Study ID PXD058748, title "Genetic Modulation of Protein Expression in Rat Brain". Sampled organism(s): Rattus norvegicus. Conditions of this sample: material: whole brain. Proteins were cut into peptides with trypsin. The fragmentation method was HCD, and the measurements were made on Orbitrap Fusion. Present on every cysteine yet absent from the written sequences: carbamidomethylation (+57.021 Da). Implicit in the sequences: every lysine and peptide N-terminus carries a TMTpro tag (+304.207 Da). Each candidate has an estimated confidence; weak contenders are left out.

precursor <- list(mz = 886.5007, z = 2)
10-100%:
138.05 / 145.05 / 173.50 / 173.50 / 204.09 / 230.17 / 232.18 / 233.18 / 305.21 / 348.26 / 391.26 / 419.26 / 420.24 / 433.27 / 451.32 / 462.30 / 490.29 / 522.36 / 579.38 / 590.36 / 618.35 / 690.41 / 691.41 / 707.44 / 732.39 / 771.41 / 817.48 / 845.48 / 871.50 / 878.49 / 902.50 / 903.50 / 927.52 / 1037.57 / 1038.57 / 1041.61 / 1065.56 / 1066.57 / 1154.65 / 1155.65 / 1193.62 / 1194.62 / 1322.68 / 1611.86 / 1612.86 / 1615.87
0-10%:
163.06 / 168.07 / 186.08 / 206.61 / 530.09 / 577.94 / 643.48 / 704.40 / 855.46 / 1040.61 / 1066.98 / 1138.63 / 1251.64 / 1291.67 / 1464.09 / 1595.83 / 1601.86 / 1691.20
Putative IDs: {"NAQNLGYQGAK": 0.99}
Modifications: only the fixed ones
Theoretical neutral mass: 1770.9874 Da
Mass error: -0.3 ppm
Matched intensity: 57%
Bond coverage: 10 of 10
Protein: Protein-glucosylgalactosylhydroxylysine glucosidase (Pgghg, A6HXL9)
Protein positions: 334-344
Species: Rattus norvegicus
Measured neutral mass: 1770.987 Da
Order not fixed by the main ion series: none
Fragment matches:
305.21 tag ion
391.26 a1
419.26 b1
451.32 y1
462.30 a2
490.29 b2
522.36 y2
579.38 y3
590.36 a3
618.35 b3
690.41 y4-NH3
704.40 a4
707.44 y4
732.39 b4
817.48 a5
845.48 b5
902.50 b6
903.50 b6 isotope
927.52 y6
1037.57 a7
1038.57 a7 isotope
1040.61 y7
1065.56 b7
1066.57 b7 isotope
1154.65 y8
1193.62 b8